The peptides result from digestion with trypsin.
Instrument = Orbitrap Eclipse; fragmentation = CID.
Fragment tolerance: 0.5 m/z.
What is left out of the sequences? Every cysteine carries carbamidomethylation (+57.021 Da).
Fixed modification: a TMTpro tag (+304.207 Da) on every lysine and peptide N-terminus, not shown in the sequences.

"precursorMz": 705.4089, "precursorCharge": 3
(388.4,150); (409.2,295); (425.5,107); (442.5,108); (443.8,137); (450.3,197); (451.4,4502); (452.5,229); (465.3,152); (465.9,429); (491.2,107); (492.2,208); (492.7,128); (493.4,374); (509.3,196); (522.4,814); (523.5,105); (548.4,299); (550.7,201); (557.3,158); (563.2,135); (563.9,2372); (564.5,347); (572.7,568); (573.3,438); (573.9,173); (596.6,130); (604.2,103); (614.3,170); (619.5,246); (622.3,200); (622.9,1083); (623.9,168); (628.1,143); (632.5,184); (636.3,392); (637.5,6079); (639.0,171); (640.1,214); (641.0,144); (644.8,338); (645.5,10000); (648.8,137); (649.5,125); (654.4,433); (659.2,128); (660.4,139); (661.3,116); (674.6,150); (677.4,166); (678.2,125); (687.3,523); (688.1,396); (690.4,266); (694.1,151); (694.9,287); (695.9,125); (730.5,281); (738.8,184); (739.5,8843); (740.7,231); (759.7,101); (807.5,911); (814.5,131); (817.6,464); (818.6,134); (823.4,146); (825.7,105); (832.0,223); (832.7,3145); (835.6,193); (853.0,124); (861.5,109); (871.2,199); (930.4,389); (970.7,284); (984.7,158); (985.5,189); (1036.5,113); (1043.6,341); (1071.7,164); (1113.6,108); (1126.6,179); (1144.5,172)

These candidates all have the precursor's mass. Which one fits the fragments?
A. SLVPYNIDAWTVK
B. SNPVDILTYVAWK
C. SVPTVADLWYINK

Option B. Number of matched b and y ions: 3 for A, 10 for B and 4 for C.

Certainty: confident, 99%
What each peak is: y1 at 451.4 | y1 iso1 at 452.5 | b6^2 at 465.9 | b7^2 at 522.4 | b8-H2O^2 at 563.9 | y2-H2O at 619.5 | y2 at 637.5 | b9-H2O^2 at 645.5 | b9^2 at 654.4 | y3-H2O at 690.4 | b10-H2O^2 at 694.9 | b11-H2O^2 at 730.5 | b11^2 at 739.5 | y4 at 807.5 | b5 at 817.6 | b5 iso1 at 818.6 | b12^2 at 832.7 | b6 at 930.4 | y5 at 970.7 | b7 at 1043.6